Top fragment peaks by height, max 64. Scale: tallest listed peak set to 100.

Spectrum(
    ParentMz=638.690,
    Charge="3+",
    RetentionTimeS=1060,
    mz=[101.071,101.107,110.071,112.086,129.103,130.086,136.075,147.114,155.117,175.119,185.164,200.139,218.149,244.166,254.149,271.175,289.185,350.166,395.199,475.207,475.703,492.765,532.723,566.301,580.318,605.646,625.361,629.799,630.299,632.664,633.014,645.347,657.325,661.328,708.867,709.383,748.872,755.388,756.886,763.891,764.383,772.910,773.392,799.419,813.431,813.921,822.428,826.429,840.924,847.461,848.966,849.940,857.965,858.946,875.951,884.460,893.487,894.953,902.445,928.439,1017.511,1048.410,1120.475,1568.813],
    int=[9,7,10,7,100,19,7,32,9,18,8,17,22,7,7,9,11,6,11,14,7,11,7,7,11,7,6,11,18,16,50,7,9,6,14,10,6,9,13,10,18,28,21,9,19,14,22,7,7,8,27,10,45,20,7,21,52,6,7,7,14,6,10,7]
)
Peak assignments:
147.11: y(1) +K
218.15: y(2) +A
289.19: y(3) +A
645.35: y(6) +NEL
580.32: y(11) 2+
708.87: y(13) 2+ +QE
772.91: y(14) 2+ +Q
822.43: y(15) 2+ +V
857.97: y(16) 2+ +A
893.49: y(17) 2+ +A
200.14: b(2) +KA
271.18: b(3) +A
826.43: b(8)
756.89: b(14) 2+
813.43: b(15) 2+ +L
848.97: b(16) 2+ +A
884.46: b(17) 2+ +A
129.10: y(1)-H2O
130.09: y(1)-NH3
763.89: y(14)-H2O 2+
764.38: y(14)-NH3 2+
813.92: y(15)-NH3 2+
254.15: b(3)-NH3
875.95: b(17)-NH3 2+
101.11: a(1)
633.01: parent-NH3 3+
101.07: imm(Q)
112.09: imm(R-NH3)
ID: KAAVQQEASSLRNELAAK - 99%
Monoisotopic mass: 1913.0330 Da; Explained intensity: 63%; Bonds covered: 12 of 17; Species: Acididesulfobacillus acetoxydans; Precursor neutral mass: 1913.048 Da

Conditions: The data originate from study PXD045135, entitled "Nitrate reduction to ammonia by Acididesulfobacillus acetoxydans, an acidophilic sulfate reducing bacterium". The sample analysed here came from Acididesulfobacillus acetoxydans. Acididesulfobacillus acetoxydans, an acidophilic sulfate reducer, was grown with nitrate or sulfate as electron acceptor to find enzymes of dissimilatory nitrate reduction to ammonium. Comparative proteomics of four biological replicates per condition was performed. Conditions of this sample: strain: DSM 29876; material: cells; medium: anoxic basal medium with glycerol and yeast extract; time: mid-exponential phase; treatment: nitrate as electron acceptor (20 mM nitrate). Peptides were produced with trypsin as the protease. Acquired on Orbitrap Exploris 480 with HCD.